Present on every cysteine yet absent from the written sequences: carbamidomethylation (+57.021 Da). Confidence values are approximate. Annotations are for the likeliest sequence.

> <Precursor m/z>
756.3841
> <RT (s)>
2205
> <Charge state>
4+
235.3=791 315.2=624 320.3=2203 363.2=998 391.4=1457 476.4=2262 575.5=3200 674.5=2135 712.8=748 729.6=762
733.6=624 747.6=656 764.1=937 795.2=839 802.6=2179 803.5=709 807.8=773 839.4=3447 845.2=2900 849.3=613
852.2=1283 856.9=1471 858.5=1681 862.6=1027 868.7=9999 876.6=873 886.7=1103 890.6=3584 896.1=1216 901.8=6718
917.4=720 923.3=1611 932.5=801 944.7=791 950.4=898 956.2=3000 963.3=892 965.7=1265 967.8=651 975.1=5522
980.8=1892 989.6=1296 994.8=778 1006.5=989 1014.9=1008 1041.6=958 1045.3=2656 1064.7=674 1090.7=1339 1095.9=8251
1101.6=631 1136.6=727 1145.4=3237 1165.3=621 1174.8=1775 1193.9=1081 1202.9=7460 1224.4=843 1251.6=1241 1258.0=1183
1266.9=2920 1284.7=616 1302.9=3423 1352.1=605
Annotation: 363.2 -> y3 +MGR, 476.4 -> y4 +L, 575.5 -> y5 +V, 674.5 -> y6 +V, 890.6 -> y8 +SE, 989.6 -> y9 +V, 1090.7 -> y10 +T, 858.5 -> y15++, 923.3 -> y16++ +E, 980.8 -> y17++ +D, 1045.3 -> y18++ +E, 1095.9 -> y19++ +T, 1145.4 -> y20++ +V, 764.1 -> y20+++, 1202.9 -> y21++ +D, 845.2 -> y22+++ +Q(deam), 1302.9 -> y23++ +A, 956.2 -> y25+++ +YV, 320.3 -> b3 +VGY, 1193.9 -> y21-H2O++, 1101.6 -> b20-H2O++, 901.8 -> b16-H2O++ or y24+++, 950.4 -> b26+++ or y25-H2O+++
Peptide: VGYVAQ(deam)DVTEDEKRMPITVSEVVLMGR
Match confidence: likely
Runners-up: n/a
Neutral mass: 3021.507 Da

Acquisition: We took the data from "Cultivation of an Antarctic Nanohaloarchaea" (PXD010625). Recorded for this sample: run type: fraction series; organism: Candidatus Nanohaloarchaeum antarcticus with Halorubrum lacusprofundi (enrichment co-culture); material: cells (whole cell protein extract); extract: SDS-PAGE gel slice, in-gel trypsin digest; fraction: gel slice below 52 kDa. Digestion enzyme: trypsin. Data were collected on Orbitrap Fusion Lumos. Low-resolution MS/MS; allow 0.5 m/z on fragment masses.